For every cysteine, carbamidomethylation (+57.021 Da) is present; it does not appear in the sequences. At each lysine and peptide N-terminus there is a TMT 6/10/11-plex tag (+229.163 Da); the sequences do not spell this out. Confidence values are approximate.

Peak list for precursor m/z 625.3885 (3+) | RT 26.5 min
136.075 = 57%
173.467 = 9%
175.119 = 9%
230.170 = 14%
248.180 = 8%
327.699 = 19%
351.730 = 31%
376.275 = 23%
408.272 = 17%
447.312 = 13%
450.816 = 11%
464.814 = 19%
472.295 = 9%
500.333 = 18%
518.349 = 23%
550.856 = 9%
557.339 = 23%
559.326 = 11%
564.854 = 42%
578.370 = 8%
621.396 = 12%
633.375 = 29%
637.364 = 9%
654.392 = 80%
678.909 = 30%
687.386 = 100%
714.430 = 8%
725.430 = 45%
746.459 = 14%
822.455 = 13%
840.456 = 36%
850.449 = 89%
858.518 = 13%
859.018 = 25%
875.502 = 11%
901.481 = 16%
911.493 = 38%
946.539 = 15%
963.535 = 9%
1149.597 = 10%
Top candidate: KDLIAEIDAAK
Estimated confidence: almost certain, 99%
PTMs: only the fixed ones | Elemental formula: C76[13C]12H151N16[15N]3O24 | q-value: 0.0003 | Protein: Putative Ap-1-like transcription factor (CTHT_0041340, G0SA83) | Residues: 472-482 | Taxon: Chaetomium thermophilum | Precursor neutral mass: 1873.144 Da
Fragment ions: 564.854: b6^2, 351.730: b2^2, 678.909: b8^2, 633.375: y4, 518.349: y3, 376.275: y1, 464.814: b4^2, 500.333: b5^2, 408.272: b3^2, 946.539: y7, 230.170: intact tag, 746.459: y5, 447.312: y2, 621.396: b7^2, 875.502: y6, 714.430: b9^2

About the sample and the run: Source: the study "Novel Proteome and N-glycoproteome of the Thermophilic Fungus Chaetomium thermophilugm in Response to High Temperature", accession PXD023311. The origin of the sample is Thermochaetoides thermophila. Sample details: strain: CGMCC 3.17990; material: mycelium; medium: CCM medium; time: 3 days growth; temperature: 30, 50 and 55 °C mixed in one TMT set; fraction: 4. The digesting enzyme was trypsin. Spectra were recorded on Q Exactive Plus using HCD fragmentation.